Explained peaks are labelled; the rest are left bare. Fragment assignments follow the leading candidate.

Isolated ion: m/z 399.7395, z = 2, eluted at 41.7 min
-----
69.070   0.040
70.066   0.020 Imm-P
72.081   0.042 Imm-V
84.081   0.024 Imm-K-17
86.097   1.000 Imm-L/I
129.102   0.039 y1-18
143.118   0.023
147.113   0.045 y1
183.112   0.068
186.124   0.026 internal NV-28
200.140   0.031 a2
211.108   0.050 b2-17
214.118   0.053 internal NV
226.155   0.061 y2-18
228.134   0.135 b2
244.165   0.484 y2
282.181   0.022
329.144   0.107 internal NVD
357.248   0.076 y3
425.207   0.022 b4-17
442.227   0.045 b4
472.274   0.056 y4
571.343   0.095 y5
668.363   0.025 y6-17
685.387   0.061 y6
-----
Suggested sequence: INVDIPK
Probability: 0.99
Runners-up: n/a
Elemental formula: C36H63N9O11 | Calculated mass: 797.4647 Da | Protein: Apolipophorins (100120378, A0A7M7G5E8) | Position in protein: 1453-1459 | Taxon: Nasonia vitripennis | Residues the ladder does not order: none

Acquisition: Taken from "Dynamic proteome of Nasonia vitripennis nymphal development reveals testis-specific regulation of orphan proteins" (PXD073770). Derived from Nasonia vitripennis. Digestion of the proteins employed trypsin. Data acquired on Q Exactive HF.